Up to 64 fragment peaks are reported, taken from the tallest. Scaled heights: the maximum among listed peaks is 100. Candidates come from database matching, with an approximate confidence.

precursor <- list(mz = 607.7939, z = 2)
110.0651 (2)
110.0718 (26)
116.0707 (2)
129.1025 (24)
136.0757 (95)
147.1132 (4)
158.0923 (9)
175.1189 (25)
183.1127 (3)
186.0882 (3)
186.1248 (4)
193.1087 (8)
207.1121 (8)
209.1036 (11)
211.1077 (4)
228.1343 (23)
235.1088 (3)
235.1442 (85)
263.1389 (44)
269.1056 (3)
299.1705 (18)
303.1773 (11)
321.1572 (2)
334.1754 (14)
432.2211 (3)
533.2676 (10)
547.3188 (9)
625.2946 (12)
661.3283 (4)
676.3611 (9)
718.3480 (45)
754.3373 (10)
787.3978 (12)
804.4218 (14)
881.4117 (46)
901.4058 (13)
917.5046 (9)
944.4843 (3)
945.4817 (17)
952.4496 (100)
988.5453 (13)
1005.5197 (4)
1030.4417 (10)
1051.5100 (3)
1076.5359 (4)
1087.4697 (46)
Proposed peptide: YVAYGQTEAGR (very strong)
Formula: C53H79N15O18
Error: +0.4 ppm
Explained intensity: 61%
Neutral mass: 1213.573 Da
Residues whose order the peaks leave open: A9-G10
Explained peaks:
952.4496  y9
136.0757  Imm-Y
235.1442  a2
881.4117  y8
718.3480  y7
263.1389  b2
175.1189  y1
334.1754  b3
303.1773  y3
533.2676  y5
158.0923  y1-NH3
207.1121  internal-AY-CO
661.3283  y6
1051.5100  y10
186.0882  internal-GQ
235.1088  internal-AY
432.2211  y4
Likely interfering peptide: LNALQEASGGKK (2+), giving y1 147.1132, b2 228.1343, b3 299.1705, y6 547.3188, y7 676.3611, y8 804.4218, y9 917.5046, y10 988.5453

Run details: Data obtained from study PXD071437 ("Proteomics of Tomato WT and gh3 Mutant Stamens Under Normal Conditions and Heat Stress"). The sample material stems from Solanum lycopersicum. Sample conditions: strain: Micro-Tom; material: stamens from 10 mm floral buds. Peptides were produced with trypsin as the protease. Note that the instrument was Q Exactive.